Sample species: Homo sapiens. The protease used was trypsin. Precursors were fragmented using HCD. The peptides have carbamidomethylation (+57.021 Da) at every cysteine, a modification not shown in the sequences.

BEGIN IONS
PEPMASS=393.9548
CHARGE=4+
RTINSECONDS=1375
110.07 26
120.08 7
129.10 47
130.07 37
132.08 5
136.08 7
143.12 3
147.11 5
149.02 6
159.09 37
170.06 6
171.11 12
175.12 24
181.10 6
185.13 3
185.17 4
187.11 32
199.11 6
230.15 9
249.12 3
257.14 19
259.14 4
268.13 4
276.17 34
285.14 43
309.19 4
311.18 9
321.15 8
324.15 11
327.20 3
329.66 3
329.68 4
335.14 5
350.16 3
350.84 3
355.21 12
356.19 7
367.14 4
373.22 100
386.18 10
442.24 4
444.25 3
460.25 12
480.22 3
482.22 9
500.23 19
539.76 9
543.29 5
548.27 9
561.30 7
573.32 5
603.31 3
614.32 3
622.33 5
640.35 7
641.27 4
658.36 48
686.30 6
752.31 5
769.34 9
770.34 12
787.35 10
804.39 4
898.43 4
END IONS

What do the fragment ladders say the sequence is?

The precursor appears at m/z 393.9548 with charge 4+; its neutral mass is 1571.790 Da.

y series | from C-terminus | start H2O + H+ (19.018):
y1 175.12: +156.10 = R
y2 276.17: +101.05 = T
y3 373.22: +97.05 = P
y4 460.25: +87.03 = S
y5 561.30: +101.05 = T
y6 658.36: +97.06 = P
Last y -> MH+ (whole peptide): 914.44 = residues left unassigned

b series, read from the N-terminus, starting from a proton (1.007):
b2 285.14: +284.13 = maybe F + H; order not shown
b3 386.18: +101.04 = T
b4 500.23: +114.05 = N
b5 686.30: +186.07 = W
b6 787.35: +101.05 = T

The complement of y 658.36 lies 128.09 from b 787.35: K

What the steps support is <284.13>TNWTKPTSPTR; they leave the rest open.

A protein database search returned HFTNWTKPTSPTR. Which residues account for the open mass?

HF weighs 284.127, for the gap of 284.13.
The peptide's calculated mass is 1571.784 Da.

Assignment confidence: very high, 99%
Labelled peaks:
175.12 y1
276.17 y2
373.22 y3
187.11 y3^2+
460.25 y4
561.30 y5
658.36 y6
329.68 y6^2+
444.25 y8^2+
285.14 b2
386.18 b3
500.23 b4
686.30 b5
787.35 b6
259.14 y2-NH3
355.21 y3-H2O
356.19 y3-NH3
442.24 y4-H2O
543.29 y5-H2O
482.22 b4-H2O
335.14 b5-NH3^2+
769.34 b6-H2O
770.34 b6-NH3
898.43 b7-NH3
548.27 b9-H2O^2+
257.14 a2
171.11 internal-PT-CO
181.10 internal-PT-H2O
199.11 internal-PT
230.15 internal-TK
249.12 internal-FT
309.19 internal-TKP-H2O
327.20 internal-TKP
110.07 imm H
120.08 imm F
159.09 imm W